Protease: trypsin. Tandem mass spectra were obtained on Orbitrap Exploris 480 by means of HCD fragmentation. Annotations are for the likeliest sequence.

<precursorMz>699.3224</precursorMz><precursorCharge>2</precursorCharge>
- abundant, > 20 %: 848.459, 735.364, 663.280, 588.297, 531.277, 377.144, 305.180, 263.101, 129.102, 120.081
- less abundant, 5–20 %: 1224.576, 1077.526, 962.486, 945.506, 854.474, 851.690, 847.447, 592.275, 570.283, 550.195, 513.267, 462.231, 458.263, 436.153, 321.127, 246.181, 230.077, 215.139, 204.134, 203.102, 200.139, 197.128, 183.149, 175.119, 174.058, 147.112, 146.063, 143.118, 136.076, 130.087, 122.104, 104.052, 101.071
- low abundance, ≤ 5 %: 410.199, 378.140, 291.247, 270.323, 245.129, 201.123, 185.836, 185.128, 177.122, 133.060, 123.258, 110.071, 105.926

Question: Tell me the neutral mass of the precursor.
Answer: Neutral mass: 1396.630 Da; formula: (m/z − 1.00728) × 2.

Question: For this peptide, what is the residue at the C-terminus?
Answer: K, lysine.

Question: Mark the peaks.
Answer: y1 at 147.112, y2 at 204.134, y3 at 305.180, y5 at 531.277, y6 at 588.297, y7 at 735.364, y9 at 962.486, y10 at 1077.526, y11 at 1224.576, b1 at 174.058, b2 at 321.127, b3 at 436.153, b4 at 550.195, b5 at 663.280, y1-H2O at 129.102, y1-NH3 at 130.087, y5-H2O at 513.267, y6-H2O at 570.283, a1 at 146.063, internal DN at 230.077, internal FD at 263.101, internal FDN at 377.144, imm(M) at 104.052, imm(F) at 120.081

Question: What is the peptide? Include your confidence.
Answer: (+42.01)-MFDNLFGPETGK
Certainty: 99%

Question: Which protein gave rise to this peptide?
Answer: Methionine synthase (A4A59_05385, A0A154I7V9, Rhizobium leguminosarum), residues 1 to 12 (not unique: other genes encoding it, 6).

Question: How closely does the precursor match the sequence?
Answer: Calculated m/z 699.3239 implies an error of -2.2 ppm.

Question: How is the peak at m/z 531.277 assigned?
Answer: For m/z 531.277, the assignment is y5: the last 5 residues (PETGK), charge 1+.